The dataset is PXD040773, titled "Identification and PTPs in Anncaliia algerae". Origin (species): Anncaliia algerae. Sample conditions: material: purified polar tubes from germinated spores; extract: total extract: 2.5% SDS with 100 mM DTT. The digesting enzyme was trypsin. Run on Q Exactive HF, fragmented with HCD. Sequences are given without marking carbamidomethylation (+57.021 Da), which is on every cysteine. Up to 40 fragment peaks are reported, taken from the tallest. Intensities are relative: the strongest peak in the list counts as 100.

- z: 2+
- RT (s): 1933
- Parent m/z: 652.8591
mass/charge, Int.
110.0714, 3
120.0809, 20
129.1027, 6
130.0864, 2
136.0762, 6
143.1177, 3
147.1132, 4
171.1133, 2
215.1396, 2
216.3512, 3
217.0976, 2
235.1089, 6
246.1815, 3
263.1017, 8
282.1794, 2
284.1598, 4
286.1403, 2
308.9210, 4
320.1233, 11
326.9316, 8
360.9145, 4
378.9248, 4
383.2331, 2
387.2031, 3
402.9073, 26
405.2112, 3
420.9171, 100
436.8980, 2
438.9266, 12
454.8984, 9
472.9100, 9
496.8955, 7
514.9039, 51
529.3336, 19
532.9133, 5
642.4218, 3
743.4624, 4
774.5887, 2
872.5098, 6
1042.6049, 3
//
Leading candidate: FDGLETIPSVVK - 99%
Chemical formula: C60H97N13O19; Share of listed intensity explained: 27%; Backbone bonds with an ion: 8 of 11; From protein: Chaperone DnaK (H312_03534, A0A059EWH9); Location: 49-60; Species: Anncaliia algerae; Observed mass: 1303.704 Da; Residues whose order the peaks leave open: F1-D2, P8-V10
Labelled peaks: 147.1132 [y1]; 246.1815 [y2]; 529.3336 [y5]; 642.4218 [y6]; 743.4624 [y7]; 872.5098 [y8]; 1042.6049 [y10]; 263.1017 [b2]; 320.1233 [b3]; 129.1027 [y1-H2O]; 130.0864 [y1-NH3]; 235.1089 [a2]; 284.1598 [internal PSV]; 286.1403 [internal DGL]; 120.0809 [Imm-F]